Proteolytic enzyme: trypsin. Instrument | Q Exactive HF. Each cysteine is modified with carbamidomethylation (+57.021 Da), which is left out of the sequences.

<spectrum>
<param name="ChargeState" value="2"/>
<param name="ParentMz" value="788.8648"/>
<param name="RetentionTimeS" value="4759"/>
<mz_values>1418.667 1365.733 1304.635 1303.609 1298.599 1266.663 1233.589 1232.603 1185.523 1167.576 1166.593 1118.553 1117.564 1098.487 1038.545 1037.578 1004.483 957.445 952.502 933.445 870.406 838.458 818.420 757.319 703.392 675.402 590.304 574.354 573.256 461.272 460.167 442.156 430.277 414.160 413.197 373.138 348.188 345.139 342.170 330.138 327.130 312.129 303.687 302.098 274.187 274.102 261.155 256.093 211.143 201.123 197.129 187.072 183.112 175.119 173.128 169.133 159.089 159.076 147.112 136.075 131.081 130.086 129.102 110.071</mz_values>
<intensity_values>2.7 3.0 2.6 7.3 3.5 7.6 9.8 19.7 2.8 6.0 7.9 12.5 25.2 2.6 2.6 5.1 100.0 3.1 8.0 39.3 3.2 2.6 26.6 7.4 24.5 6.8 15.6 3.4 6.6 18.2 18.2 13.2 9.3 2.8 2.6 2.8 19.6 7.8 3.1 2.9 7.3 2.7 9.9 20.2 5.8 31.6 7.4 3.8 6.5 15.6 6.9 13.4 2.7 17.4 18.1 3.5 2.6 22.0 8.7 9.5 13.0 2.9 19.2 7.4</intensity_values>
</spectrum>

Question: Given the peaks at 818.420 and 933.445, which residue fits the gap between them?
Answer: Taking the difference yields 115.025, in agreement with aspartate (D), residue mass 115.027.

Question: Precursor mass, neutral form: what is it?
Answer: That works out to 1575.715 Da: (m/z − 1.00728) × 2.

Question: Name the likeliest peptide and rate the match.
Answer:
* SADAN(+0.98)IADDICGVVR: very high, 99%

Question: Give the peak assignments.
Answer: 131.08 a2 | 159.08 b2 | 175.12 y1 | 187.07 internal-AD | 256.09 b3-H2O | 274.10 b3 | 274.19 y2 | 302.10 internal-DAN(+0.98) | 327.13 b4-H2O | 345.14 b4 | 373.14 internal-ADAN(+0.98) | 430.28 y4 | 442.16 b5-H2O | 460.17 b5 | 573.26 b6 | 590.30 y5 | 703.39 y6 | 818.42 y7 | 933.45 y8 | 1004.48 y9 | 1117.56 y10 | 1232.60 y11 | 1418.67 y13

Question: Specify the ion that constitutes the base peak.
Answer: m/z 1004.483 is labelled y9, which refers to the last 9 residues (ADDICGVVR), charge 1+.